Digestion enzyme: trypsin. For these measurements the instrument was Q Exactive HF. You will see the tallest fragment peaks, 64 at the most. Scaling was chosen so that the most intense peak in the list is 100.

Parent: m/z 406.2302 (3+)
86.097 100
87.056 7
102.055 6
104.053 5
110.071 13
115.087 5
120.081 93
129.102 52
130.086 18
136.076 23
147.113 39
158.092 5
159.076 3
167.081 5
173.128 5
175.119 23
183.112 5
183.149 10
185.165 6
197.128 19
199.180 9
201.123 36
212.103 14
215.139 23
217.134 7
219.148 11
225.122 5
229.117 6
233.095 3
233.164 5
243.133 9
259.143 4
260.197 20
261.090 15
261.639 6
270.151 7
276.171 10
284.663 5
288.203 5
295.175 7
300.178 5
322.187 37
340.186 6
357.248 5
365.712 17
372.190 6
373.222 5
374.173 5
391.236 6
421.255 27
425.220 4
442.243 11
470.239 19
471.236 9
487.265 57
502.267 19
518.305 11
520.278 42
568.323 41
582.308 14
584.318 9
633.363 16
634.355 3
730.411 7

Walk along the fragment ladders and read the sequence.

The neutral mass of the precursor (m/z 406.2302, 3+) is 1215.669 Da.

For the y series, read from the C-terminus and start from water plus a proton (19.018):
y1 147.113: +128.095 = K
y2 260.197: +113.084 = L/I
y3 391.236: +131.039 = M
y4 520.278: +129.042 = E
y5 633.363: +113.085 = L/I
y6 730.411: +97.048 = P
Going from the last y ion to the whole peptide (MH+): 486.27 = an open gap

b ions read from the N-terminal end; the starting point is a proton (1.007):
b2 276.171: +275.164 = possibly F + K
b3 373.222: +97.051 = P
b4 487.265: +114.043 = N
b5 584.318: +97.053 = P

Together the steps give [gap 275.164]PNPLEMLK, with each open stretch written as its mass. Mass does not tell L from I, so L stands for either.

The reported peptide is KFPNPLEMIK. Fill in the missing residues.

KF accounts for the 275.164 gap (calc. 275.163).
Total: 1215.669 Da calculated, 1215.669 Da from the precursor.

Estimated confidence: 99%
Ions assigned:
86.097  imm L/I
87.056  imm N
102.055  imm E
104.053  imm M
120.081  imm F
129.102  y1-H2O
130.086  y1-NH3
147.113  y1
212.103  internal PN
215.139  internal LE-CO
225.122  internal LE-H2O
233.095  internal EM-CO
243.133  internal LE
259.143  b2-NH3
260.197  y2
261.090  internal EM
276.171  b2
340.186  internal PLE
365.712  y6(2+)
373.222  b3
374.173  internal LEM
391.236  y3
470.239  b4-NH3
487.265  b4
502.267  y4-H2O
520.278  y4
584.318  b5
633.363  y5
730.411  y6